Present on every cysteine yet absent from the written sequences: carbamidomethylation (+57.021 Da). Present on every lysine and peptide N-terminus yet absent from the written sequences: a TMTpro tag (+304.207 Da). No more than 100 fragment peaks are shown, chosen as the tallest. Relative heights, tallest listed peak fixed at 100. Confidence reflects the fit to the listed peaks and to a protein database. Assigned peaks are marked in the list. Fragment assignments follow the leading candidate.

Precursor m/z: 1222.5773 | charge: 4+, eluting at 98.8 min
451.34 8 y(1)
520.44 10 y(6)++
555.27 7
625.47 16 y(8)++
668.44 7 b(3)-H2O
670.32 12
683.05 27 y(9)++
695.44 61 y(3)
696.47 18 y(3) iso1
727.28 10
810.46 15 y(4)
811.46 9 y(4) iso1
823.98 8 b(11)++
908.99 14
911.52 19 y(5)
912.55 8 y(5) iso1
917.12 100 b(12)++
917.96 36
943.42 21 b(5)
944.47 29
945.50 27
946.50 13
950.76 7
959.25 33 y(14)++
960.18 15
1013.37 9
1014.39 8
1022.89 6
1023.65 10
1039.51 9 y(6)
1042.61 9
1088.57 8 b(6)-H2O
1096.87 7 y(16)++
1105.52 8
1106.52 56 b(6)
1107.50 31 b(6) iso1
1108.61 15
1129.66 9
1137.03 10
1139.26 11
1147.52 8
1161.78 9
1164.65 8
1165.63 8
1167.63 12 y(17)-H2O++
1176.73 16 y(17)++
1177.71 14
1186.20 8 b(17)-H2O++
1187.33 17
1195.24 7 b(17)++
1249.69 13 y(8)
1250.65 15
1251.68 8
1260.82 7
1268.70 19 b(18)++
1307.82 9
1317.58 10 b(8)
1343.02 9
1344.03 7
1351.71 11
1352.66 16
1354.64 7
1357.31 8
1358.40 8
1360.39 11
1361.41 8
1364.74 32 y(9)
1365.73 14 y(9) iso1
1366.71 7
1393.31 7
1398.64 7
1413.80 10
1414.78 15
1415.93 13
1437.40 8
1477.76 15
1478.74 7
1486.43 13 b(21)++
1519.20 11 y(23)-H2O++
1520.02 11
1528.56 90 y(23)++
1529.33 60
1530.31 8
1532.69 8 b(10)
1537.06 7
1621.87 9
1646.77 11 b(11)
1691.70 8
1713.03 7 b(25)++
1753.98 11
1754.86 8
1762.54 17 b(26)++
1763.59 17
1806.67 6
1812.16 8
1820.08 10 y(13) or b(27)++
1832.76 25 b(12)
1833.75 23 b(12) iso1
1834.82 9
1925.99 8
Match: M[Oxidation]AYQEYPNSQNWPEDTNFCFQPEQVVDPIQTDPFK (prob. 99%)
Modifications: oxidation on M1
Molecular formula: C207[13C]14H318N48[15N]4O69S2
Protein: Microtubule-associated protein 4 (MAP4, P27816)
Position in protein: 108-142
Neutral mass: 4886.280 Da

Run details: Species of origin: Homo sapiens. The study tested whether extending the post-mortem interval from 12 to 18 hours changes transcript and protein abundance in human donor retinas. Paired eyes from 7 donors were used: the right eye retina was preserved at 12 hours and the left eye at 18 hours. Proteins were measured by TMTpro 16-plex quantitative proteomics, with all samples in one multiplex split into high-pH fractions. Protease: trypsin. Recorded with CID fragmentation (instrument: Orbitrap Eclipse). Fragment tolerance: 0.5 m/z.